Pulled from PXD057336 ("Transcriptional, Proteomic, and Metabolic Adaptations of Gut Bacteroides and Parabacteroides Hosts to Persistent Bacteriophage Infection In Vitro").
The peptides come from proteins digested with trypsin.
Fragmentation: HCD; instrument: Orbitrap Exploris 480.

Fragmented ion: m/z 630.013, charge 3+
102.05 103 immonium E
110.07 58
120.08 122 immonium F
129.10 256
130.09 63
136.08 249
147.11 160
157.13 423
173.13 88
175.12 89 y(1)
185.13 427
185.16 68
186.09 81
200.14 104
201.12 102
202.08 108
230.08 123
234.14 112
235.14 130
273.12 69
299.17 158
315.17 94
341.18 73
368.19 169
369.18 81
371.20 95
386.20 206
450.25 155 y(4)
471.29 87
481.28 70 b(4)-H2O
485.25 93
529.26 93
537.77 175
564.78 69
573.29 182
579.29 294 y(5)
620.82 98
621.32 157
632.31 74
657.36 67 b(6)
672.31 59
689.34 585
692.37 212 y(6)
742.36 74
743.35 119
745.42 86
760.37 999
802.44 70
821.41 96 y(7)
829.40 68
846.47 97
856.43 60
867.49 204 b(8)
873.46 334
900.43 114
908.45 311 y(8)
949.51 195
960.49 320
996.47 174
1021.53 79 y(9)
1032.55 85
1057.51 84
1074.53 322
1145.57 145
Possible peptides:
- LKEQGTPIISEIEFAGR (prob. 99%)
Modified residues: none | Elemental formula: C84H138N22O27 | Theoretical neutral mass: 1887.0102 Da | Bond coverage: 8 of 16 | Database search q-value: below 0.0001 | Protein: UDP-N-acetylmuramoylalanine--D-glutamate ligase (murD, A0AB37M9X7) | Location: 82-98 | Precursor neutral mass: 1887.017 Da